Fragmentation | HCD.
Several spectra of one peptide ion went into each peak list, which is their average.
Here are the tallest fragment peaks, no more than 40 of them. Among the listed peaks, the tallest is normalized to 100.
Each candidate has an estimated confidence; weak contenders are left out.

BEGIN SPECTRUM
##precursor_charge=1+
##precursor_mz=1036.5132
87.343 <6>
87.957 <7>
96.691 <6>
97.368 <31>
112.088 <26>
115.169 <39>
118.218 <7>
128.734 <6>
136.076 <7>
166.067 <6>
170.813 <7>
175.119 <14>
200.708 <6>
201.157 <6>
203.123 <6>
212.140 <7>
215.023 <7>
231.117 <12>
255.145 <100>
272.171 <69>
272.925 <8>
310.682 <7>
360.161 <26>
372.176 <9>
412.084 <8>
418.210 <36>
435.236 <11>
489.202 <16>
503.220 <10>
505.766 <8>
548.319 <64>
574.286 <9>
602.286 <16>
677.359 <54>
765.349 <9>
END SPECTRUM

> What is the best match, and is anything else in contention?
VMEELYPR [near certain]

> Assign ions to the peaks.
112.088 imm R-NH3, 136.076 imm Y, 175.119 y1, 203.123 a2, 231.117 b2, 272.171 y2, 360.161 b3, 372.176 int EEL, 435.236 y3, 489.202 b4, 503.220 int MEEL, 548.319 y4, 574.286 a5, 602.286 b5, 677.359 y5, 765.349 b6

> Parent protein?
Bifunctional protein PutA (putA, P09546), residues 345 to 352.

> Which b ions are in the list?
b2, b3, b4, b5 and b6.